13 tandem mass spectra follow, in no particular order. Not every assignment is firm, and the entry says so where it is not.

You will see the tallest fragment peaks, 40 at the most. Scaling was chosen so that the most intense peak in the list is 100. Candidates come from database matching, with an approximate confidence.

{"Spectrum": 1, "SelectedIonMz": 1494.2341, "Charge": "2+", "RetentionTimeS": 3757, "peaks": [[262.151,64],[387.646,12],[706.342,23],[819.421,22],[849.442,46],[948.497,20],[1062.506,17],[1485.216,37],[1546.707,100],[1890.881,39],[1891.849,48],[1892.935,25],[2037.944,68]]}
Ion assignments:
  262.15 y_2
  706.34 y_6
  819.42 y_7
  849.44 b_7
  948.50 b_8
  1062.51 y_9
  1546.71 y_13
  1890.88 y_17
  2037.94 y_18
Hits:
1. LESYVKEVFGSSLPSNWQDISLEDSR via the M+2 peak 0.90
Modified residues: none | Explained intensity: 77% | Bonds covered: 8 of 25 | Measured neutral mass: 2986.454 Da (M+2 peak) | Order not fixed by the main ion series: L1-E7, G10-L13, P14-W17, Q18-D19, S21-D24, S25-R26

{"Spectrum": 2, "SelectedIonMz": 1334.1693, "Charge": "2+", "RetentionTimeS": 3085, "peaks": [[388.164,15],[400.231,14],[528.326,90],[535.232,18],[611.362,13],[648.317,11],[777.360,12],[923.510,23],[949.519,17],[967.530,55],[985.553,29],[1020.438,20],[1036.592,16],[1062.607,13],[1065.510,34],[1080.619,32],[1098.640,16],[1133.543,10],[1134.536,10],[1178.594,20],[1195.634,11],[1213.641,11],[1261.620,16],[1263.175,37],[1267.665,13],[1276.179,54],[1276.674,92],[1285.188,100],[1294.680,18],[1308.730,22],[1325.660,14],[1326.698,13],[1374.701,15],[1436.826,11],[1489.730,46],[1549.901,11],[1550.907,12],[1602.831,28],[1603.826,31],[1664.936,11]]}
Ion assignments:
  388.16 b_3
  528.33 y_4
  535.23 b_4
  611.36 y_5-H3PO4
  648.32 b_5
  777.36 b_6
  967.53 y_9-H3PO4
  1020.44 b_8
  1065.51 y_9
  1080.62 y_10-H3PO4
  1133.54 b_9
  1134.54 b_9 M+1
  1178.59 y_10
  1195.63 y_11-H3PO4
  1261.62 b_10
  1285.19 prec-H3PO4^2
  1308.73 y_12-H3PO4
  1325.66 prec-NH3^2
  1374.70 b_11
  1436.83 y_13-H3PO4
  1489.73 b_12
  1549.90 y_14-H3PO4
  1550.91 y_14-H3PO4 M+1
  1602.83 b_13
  1603.83 b_13 M+1
  1664.94 y_15-H3PO4
Hits:
1. LNC[Carbamidomethyl]FLEQDLKLDIPTGTT[Phospho]PQRK 0.95
Modified residues: carbamidomethylation on C3 and phosphorylation on T18 | Precursor mass error: +3.8 ppm | Explained intensity: 65% | Bonds covered: 11 of 21 | Measured neutral mass: 2666.324 Da | Order not fixed by the main ion series: L1-C3, Q7-D8, P14-T18, P19-K22

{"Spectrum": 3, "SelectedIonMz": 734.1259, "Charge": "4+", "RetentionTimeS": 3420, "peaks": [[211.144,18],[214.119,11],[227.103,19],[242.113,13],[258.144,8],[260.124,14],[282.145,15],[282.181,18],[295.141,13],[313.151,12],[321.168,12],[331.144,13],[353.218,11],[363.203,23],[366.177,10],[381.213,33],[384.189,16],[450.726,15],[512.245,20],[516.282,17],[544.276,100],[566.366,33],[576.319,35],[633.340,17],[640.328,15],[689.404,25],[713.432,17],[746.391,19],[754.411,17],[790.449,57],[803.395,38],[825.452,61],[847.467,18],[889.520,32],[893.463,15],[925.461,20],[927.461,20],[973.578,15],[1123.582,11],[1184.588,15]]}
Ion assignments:
  242.11 b_2-H2O
  260.12 b_2
  282.15 int(PPS)
  282.18 int(PLA)
  313.15 int(APGS)
  331.14 int(LGC[Carbamidomethyl])
  381.21 int(PPSV)
  384.19 int(PGSAA)
  512.25 int(PGSAAQ)
  544.28 int(PPSVY)
  576.32 y_5
  640.33 b_6
  689.40 y_6
  790.45 y_7
  803.40 b_7
  889.52 y_8
  893.46 y_18-CH4SO^2
  925.46 y_18^2
  1123.58 y_10
Hits:
1. [Carbamidomethyl]-TTPPSVYPLAPGSAAQTNSM[Oxidation]VTLGC[Carbamidomethyl]LVK 0.35
2. something else 0.65
Measured neutral mass: 2932.474 Da

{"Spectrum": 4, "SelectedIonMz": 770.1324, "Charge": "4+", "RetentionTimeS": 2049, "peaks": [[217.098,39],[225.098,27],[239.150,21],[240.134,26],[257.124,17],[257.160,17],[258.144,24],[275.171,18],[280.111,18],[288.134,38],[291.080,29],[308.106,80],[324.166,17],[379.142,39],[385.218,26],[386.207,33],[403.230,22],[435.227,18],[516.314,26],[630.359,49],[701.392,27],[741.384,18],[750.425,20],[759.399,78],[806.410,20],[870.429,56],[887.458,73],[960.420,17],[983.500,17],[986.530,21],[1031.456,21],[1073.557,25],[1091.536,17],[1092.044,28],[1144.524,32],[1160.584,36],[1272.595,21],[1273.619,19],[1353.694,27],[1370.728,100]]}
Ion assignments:
  257.12 int(QQ)
  257.16 y_2-H2O
  258.14 y_2-NH3
  275.17 y_2
  280.11 a_2
  308.11 b_2
  379.14 b_3
  385.22 y_3-H2O
  386.21 y_3-NH3
  403.23 y_3
  435.23 y_7-H2O^2
  516.31 y_4
  630.36 y_5
  741.38 y_6-H2O
  759.40 y_6
  870.43 y_7-NH3
  887.46 y_7
  986.53 y_8
  1073.56 y_9
  1160.58 y_10
  1272.60 b_21-H2O^2
  1353.69 y_12-NH3
  1370.73 y_12
Hits:
1. FC[Carbamidomethyl]ALEEK[Carbamidomethyl]C[Carbamidomethyl]ENIQKPLSSVQENIQQK 0.20
2. FC[Carbamidomethyl]ALEEKC[Carbamidomethyl]ENIQK[Carbamidomethyl]PLSSVQENIQQK 0.20
3. FC[Carbamidomethyl]ALEEKC[Carbamidomethyl]E[Carbamidomethyl]NIQKPLSSVQENIQQK 0.10
4. FC[Carbamidomethyl]ALEE[Carbamidomethyl]KC[Carbamidomethyl]ENIQKPLSSVQENIQQK 0.10
5. something else 0.40
These differ only in where the modification sits.
Measured neutral mass: 3076.500 Da

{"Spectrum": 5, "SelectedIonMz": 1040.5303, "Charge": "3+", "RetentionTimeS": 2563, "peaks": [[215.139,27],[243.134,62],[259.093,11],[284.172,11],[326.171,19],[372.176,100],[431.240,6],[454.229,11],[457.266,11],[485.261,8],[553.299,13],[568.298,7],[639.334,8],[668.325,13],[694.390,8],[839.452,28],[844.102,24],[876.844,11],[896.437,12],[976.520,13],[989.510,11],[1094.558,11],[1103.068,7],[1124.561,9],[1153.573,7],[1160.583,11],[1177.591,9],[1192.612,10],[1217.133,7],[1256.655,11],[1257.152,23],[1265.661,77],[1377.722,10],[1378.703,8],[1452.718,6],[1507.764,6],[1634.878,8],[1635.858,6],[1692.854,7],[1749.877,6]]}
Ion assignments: -
Hits: not identified
Measured neutral mass: 3118.569 Da

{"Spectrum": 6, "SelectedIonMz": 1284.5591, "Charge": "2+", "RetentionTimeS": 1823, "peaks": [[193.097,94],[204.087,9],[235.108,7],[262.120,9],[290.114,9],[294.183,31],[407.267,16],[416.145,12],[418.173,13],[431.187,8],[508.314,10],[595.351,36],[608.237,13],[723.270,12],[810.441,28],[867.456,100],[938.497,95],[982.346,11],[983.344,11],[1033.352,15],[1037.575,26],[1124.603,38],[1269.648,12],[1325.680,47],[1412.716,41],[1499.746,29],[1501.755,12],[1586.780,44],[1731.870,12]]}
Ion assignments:
  193.10 a_1
  290.11 b_2-H2O
  294.18 y_2
  407.27 y_3
  416.15 int(QGDD)
  418.17 b_3-H2O
  508.31 y_4
  595.35 y_5
  608.24 b_5
  723.27 b_6
  810.44 y_7
  867.46 y_8
  938.50 y_9
  982.35 b_9
  983.34 b_9 M+1
  1037.58 y_10
  1124.60 y_11
  1325.68 y_14
  1412.72 y_15
  1499.75 y_16
  1586.78 y_17
Hits:
1. [Carbamidomethyl]-YSQGDDDGSSSSGGSSVAGSQSTLFK 0.70
2. something else 0.30
Measured neutral mass: 2567.104 Da

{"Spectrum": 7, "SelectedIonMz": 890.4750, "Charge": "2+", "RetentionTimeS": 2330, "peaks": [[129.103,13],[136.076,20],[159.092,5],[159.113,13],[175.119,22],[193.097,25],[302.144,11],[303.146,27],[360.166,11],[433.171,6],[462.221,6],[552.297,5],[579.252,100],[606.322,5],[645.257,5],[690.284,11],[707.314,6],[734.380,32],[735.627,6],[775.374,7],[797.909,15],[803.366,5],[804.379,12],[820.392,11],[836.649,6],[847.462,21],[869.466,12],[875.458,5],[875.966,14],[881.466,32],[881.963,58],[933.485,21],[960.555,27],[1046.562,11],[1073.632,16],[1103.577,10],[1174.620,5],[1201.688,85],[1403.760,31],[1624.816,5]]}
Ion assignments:
  136.08 immonium Y
  175.12 y_1
  193.10 a_1
  302.14 y_3-NH3
  360.17 b_2-NH3
  552.30 b_10^2
  579.25 b_4
  606.32 y_6
  690.28 b_6-NH3
  707.31 b_6
  734.38 y_8
  803.37 b_7-NH3
  820.39 b_7
  847.46 y_9
  881.47 prec-H2O^2
  881.96 prec-NH3^2
  933.49 b_8
  960.56 y_10
  1046.56 b_9
  1073.63 y_11
  1103.58 b_10
  1174.62 b_11
  1201.69 y_13
  1403.76 y_15
Hits:
1. [Carbamidomethyl]-YRSDGALLLGASSLSGR 0.75
2. something else 0.25
Measured neutral mass: 1778.935 Da

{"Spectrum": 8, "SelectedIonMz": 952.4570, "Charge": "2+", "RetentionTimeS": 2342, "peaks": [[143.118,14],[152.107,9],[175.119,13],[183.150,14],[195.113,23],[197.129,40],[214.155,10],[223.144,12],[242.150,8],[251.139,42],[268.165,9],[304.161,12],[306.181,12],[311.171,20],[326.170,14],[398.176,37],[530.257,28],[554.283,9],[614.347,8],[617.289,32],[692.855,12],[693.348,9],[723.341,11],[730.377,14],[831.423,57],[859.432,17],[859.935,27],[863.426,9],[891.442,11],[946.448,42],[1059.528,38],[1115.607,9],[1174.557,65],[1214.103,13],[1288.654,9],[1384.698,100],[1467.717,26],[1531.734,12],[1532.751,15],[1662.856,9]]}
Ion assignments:
  175.12 y_1
  304.16 y_2
  326.17 int(PID)
  530.26 y_4
  554.28 int(PIDLD)
  617.29 b_5
  692.86 y_12^2
  831.42 y_7
  946.45 y_8
  1059.53 y_9
  1174.56 b_10
  1384.70 y_12
  1531.73 y_13
Hits:
1. [Carbamidomethyl]-MLAM[Oxidation]PIDLDTLSPEER 0.20
2. M[Carbamidomethyl]LAM[Oxidation]PIDLDTLSPEER 0.10
3. something else 0.70
These differ only in where the modification sits.
Measured neutral mass: 1902.899 Da

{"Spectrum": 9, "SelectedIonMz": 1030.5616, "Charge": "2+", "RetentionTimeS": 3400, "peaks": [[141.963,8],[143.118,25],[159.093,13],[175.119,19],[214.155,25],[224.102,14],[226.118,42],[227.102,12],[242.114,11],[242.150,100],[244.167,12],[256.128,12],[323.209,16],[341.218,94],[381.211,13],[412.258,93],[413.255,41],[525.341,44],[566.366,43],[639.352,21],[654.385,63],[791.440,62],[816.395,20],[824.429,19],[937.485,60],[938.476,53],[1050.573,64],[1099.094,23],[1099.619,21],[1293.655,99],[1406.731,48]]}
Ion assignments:
  143.12 a_1
  175.12 y_1
  214.16 a_2
  242.15 b_2
  323.21 b_3-H2O
  341.22 b_3
  412.26 b_4
  525.34 b_5
  639.35 y_5
  654.39 b_6
  937.49 y_8
  1050.57 y_9
  1293.66 y_12
  1406.73 y_13
Hits:
1. [Carbamidomethyl]-IAVALEIGADLPSNHVIDR 0.75
2. something else 0.25
Measured neutral mass: 2059.109 Da

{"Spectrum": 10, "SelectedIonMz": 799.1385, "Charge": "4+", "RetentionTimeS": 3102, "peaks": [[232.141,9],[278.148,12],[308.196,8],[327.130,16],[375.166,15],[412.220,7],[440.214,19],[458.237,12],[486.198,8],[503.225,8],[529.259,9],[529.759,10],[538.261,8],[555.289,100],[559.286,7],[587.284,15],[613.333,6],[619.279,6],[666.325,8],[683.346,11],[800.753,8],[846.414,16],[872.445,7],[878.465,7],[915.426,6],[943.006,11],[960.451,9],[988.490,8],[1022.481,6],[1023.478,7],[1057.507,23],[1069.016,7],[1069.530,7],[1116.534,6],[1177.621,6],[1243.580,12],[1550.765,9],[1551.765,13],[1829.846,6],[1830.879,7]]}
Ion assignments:
  232.14 y_2
  278.15 y_5^2
  308.20 int(PPI)
  327.13 b_3
  375.17 int(PNY)
  412.22 a_4
  440.21 b_4
  458.24 y_4
  503.23 int(PNYQ)
  529.26 y_9^2
  529.76 y_9^2 M+1
  538.26 y_5-NH3
  555.29 y_5
  559.29 a_5
  587.28 b_5
  666.33 b_6-H2O
  683.35 y_6
  846.41 y_7
  915.43 b_15^2
  960.45 b_8
  1057.51 y_9
  1069.02 b_18^2
  1829.85 b_15
Hits:
1. DPNLFPFEKEGPH[Carbamidomethyl]YTPPIPNYQPPEGR 0.15
2. DPNLFPFEK[Carbamidomethyl]EGPHYTPPIPNYQPPEGR 0.10
3. DPNLFPFE[Carbamidomethyl]KEGPHYTPPIPNYQPPEGR 0.05
4. DPNLFPFEKE[Carbamidomethyl]GPHYTPPIPNYQPPEGR 0.05
5. something else 0.65
These differ only in where the modification sits.
Measured neutral mass: 3192.525 Da

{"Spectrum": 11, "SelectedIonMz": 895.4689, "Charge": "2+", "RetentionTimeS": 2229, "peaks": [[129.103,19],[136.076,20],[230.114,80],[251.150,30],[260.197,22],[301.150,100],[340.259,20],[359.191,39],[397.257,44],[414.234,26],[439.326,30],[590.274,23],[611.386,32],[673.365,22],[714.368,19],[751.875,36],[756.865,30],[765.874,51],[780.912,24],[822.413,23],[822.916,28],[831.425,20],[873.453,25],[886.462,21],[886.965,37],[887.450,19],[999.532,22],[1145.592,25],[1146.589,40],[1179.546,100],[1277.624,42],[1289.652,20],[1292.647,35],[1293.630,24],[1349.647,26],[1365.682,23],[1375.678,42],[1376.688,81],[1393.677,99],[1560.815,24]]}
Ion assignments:
  129.10 y_1-H2O
  230.11 b_2
  251.15 int(HL)
  260.20 y_2
  301.15 b_3
  397.26 y_3
  414.23 b_4
  611.39 y_5
  756.87 b_13-H2O^2
  765.87 b_13^2
  780.91 y_13^2
  822.41 b_14^2
  822.92 b_14^2 M+1
  886.46 prec-H2O^2
  886.97 prec-H2O^2 M+1
  1179.55 b_10
  1277.62 y_10
  1365.68 a_12
  1375.68 b_12-H2O
  1376.69 y_11
  1393.68 b_12
  1560.82 y_13
Hits:
1. TQAIVC[Carbamidomethyl]QQLDLTHLK plus a sodium ion in place of a proton (+21.982 Da), site not determined 0.90
Measured neutral mass: 1788.923 Da

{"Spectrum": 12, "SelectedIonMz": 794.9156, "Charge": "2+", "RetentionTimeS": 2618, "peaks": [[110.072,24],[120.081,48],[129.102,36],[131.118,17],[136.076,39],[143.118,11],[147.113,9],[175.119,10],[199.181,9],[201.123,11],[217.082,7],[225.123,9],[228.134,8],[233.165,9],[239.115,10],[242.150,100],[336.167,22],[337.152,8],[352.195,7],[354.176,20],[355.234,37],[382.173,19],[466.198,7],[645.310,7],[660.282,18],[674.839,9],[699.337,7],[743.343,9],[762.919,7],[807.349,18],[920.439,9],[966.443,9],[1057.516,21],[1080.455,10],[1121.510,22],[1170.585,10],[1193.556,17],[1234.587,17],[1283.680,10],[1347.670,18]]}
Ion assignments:
  110.07 immonium H
  120.08 immonium F
  129.10 y_1-H2O
  147.11 y_1
  201.12 int(LS)
  225.12 b_2-NH3
  228.13 int(NL)
  242.15 b_2
  355.23 b_3
  466.20 y_4
  660.28 y_5
  743.34 y_6-CH4SO
  807.35 y_6
  920.44 y_7
  1121.51 y_9
  1170.59 y_10-CH4SO
  1234.59 y_10
  1283.68 y_11-CH4SO
  1347.67 y_11
Hits:
1. LQLLSNLFH[Carbamidomethyl]GM[Oxidation]DK 0.70
2. LQLLSNLFHGM[Oxidation]D[Carbamidomethyl]K 0.05
3. something else 0.25
These differ only in where the modification sits.
Measured neutral mass: 1587.817 Da

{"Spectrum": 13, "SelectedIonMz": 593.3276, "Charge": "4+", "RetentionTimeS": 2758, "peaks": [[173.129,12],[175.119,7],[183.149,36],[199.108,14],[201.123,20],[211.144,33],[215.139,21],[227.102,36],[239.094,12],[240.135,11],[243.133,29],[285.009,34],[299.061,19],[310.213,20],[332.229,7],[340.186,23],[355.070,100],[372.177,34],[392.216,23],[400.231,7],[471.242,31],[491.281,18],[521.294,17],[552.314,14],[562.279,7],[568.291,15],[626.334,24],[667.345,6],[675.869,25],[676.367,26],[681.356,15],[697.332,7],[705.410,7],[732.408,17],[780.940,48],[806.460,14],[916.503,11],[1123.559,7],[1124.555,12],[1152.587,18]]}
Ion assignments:
  215.14 a_2
  243.13 b_2
  310.21 int(PLV)
  332.23 y_2
  340.19 int(PEL)
  372.18 b_3
  471.24 b_4
  552.31 y_4
  568.29 b_5
  626.33 y_10^2
  667.35 y_11-NH3^2
  675.87 y_11^2
  676.37 y_11^2 M+1
  681.36 y_5
  697.33 b_6
  732.41 y_12^2
  780.94 y_13^2
  1152.59 y_9
Hits:
1. IEEVPELPLVVEDKVEGYK[Carbamidomethyl]K 0.70
2. IEEVPELPLVVEDKVEGYKK[Carbamidomethyl] 0.05
3. something else 0.25
These differ only in where the modification sits.
Measured neutral mass: 2369.281 Da

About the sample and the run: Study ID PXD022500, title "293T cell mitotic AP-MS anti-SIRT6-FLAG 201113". The sample was obtained from Homo sapiens. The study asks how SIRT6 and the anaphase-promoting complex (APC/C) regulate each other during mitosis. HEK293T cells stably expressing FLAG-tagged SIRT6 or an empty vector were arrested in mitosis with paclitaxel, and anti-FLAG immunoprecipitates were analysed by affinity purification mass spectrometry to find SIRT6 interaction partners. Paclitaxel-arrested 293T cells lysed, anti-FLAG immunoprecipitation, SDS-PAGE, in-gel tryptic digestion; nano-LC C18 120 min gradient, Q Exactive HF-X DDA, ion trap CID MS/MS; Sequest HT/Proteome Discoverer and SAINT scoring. Sample conditions: strain: HEK293T; material: cells; treatment: paclitaxel (mitotic arrest); time: mitosis; medium: DMEM with 10% fetal bovine serum; extract: anti-FLAG immunoprecipitation, in-gel digest. Digestion: trypsin. MS2 fragmentation method: HCD.